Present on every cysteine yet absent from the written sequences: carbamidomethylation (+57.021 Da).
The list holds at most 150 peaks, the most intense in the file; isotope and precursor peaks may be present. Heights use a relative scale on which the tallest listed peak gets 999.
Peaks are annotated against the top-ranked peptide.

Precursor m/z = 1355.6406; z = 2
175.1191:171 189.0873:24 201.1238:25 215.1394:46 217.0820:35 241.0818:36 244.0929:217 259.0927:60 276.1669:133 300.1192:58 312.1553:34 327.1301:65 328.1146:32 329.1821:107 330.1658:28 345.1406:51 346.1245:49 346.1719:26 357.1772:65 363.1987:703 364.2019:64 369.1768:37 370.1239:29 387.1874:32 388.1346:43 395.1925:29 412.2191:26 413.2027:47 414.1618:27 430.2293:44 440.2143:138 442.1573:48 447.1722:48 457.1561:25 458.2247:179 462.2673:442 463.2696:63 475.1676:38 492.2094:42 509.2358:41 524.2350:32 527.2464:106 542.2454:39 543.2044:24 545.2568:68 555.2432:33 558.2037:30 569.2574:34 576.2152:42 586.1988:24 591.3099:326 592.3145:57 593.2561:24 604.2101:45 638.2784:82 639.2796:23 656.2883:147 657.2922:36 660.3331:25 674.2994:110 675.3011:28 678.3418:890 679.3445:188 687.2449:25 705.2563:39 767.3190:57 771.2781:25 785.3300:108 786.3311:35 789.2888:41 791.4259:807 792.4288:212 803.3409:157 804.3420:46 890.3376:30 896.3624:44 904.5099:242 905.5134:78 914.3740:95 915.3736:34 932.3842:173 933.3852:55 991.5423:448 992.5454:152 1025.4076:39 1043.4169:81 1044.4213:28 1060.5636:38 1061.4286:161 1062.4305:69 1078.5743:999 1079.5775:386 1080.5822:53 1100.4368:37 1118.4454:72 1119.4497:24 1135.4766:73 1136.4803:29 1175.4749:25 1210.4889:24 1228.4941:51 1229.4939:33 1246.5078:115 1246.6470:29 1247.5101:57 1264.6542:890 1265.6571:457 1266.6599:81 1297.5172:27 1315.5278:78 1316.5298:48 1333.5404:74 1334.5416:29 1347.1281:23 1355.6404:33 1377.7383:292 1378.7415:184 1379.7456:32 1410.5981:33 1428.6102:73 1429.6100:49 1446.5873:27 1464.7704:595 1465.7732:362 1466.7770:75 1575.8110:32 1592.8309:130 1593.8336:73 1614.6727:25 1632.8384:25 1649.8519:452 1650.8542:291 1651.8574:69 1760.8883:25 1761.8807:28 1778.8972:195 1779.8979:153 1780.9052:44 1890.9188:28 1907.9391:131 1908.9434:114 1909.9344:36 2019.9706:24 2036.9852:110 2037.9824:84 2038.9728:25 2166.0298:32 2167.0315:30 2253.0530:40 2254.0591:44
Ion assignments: y1 175.1191, internal-TS 189.0873, internal-SL 201.1238, internal-LT 215.1394, internal-SE 217.0820, internal-EE-H2O 241.0818, b3 244.0929, internal-EE 259.0927, y2 276.1669, internal-DLT-H2O 312.1553, internal-SEE-H2O 328.1146, a4 329.1821, internal-DLT 330.1658, internal-SEE 346.1245, y3-NH3 346.1719, b4 357.1772, y3 363.1987, y3 iso1 364.2019, internal-EEE-H2O 370.1239, internal-GDLT 387.1874, internal-EEE 388.1346, a5 430.2293, b5-H2O 440.2143, internal-TSEE 447.1722, b5 458.2247, y4 462.2673, y4 iso1 463.2696, internal-SEEE 475.1676, b6-H2O 527.2464, b6 545.2568, y5 591.3099, y5 iso1 592.3145, b7-H2O 656.2883, b7-H2O iso1 657.2922, y6-H2O 660.3331, b7 674.2994, b7 iso1 675.3011, y6 678.3418, y6 iso1 679.3445, b8-H2O 785.3300, b8-H2O iso1 786.3311, y7 791.4259, y7 iso1 792.4288, b8 803.3409, b8 iso1 804.3420, y8 904.5099, y8 iso1 905.5134, b9-H2O 914.3740, b9-H2O iso1 915.3736, b9 932.3842, b9 iso1 933.3852, y9 991.5423, y9 iso1 992.5454, b10-H2O 1043.4169, b10-H2O iso1 1044.4213, y10-H2O 1060.5636, b10 1061.4286, b10 iso1 1062.4305, y10 1078.5743, y10 iso1 1079.5775, y10 iso2 1080.5822, b11-H2O 1100.4368, b11 1118.4454, b11 iso1 1119.4497, b12-H2O 1228.4941, b12-H2O iso1 1229.4939, b12 1246.5078, y11-H2O 1246.6470, b12 iso1 1247.5101, y11 1264.6542, y11 iso1 1265.6571, y11 iso2 1266.6599, b13-H2O 1315.5278, b13-H2O iso1 1316.5298, b13 1333.5404, b13 iso1 1334.5416, parent-NH3²⁺ 1347.1281, parent²⁺ 1355.6404, y12 1377.7383, y12 iso1 1378.7415, y12 iso2 1379.7456, b14-H2O 1428.6102, b14-H2O iso1 1429.6100, y13 1464.7704, y13 iso1 1465.7732, y13 iso2 1466.7770, y14-NH3 1575.8110, y14 1592.8309, y14 iso1 1593.8336, y15 1649.8519, y15 iso1 1650.8542, y15 iso2 1651.8574, y16-H2O 1760.8883, y16-H2O iso1 1761.8807, y16 1778.8972, y16 iso1 1779.8979, y16 iso2 1780.9052, y17-NH3 1890.9188, y17 1907.9391, y17 iso1 1908.9434, y17 iso2 1909.9344, y18 2036.9852, y18 iso1 2037.9824, y18 iso2 2038.9728, y19 2166.0298, y19 iso1 2167.0315, y20 2253.0530, y20 iso1 2254.0591
Possible identities:
1) AGDLTSEEEEGQSLWSSILSEVSTR (0.99)
Mods: none | Formula: C113H180N30O47 | Theoretical neutral mass: 2709.2617 Da | Precursor error: +1.8 ppm | Explained intensity: 91% | Protein match: Cytoplasmic dynein 1 light intermediate chain 2 (DYNC1LI2, O43237) | Taxon: Homo sapiens

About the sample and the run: This one is from Homo sapiens. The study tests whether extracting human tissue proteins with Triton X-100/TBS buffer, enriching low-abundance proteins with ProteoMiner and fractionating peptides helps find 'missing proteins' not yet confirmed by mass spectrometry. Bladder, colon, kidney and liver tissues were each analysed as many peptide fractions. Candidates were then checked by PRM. Experimental condition: material: bladder tissue; method: LC-MS/MS, Q Exactive HF. Tandem mass spectra were obtained by HCD.